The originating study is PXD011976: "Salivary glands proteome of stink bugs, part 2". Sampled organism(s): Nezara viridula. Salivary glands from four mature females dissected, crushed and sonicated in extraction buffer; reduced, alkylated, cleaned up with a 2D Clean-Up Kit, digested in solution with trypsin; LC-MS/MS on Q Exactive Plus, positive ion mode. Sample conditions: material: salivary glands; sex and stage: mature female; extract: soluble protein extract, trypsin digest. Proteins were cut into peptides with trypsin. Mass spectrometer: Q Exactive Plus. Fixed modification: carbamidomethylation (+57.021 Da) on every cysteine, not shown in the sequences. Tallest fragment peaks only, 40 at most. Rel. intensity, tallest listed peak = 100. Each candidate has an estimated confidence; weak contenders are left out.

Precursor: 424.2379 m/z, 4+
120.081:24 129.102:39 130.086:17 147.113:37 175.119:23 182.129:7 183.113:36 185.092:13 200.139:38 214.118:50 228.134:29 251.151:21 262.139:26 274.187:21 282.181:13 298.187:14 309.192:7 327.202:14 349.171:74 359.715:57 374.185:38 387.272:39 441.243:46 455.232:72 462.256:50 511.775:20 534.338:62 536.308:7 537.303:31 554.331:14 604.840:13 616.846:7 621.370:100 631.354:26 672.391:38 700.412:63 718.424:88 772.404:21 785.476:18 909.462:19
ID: KMGGLGDLHIPLLSDK [confident]
Precursor error: -0.5 ppm
Explained intensity: 38%
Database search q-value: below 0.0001
Species: Nezara viridula
Peak annotations: y3 = 349.17; b9^2+ = 455.23; y4 = 462.26; y1-H2O = 129.10; b4 = 374.19; y6 = 672.39; y1 = 147.11; internal GGL = 228.13; y2 = 262.14; b8 = 772.40; b10^2+ = 511.78; b9 = 909.46; y7 = 785.48; y1-NH3 = 130.09; b12^2+ = 616.85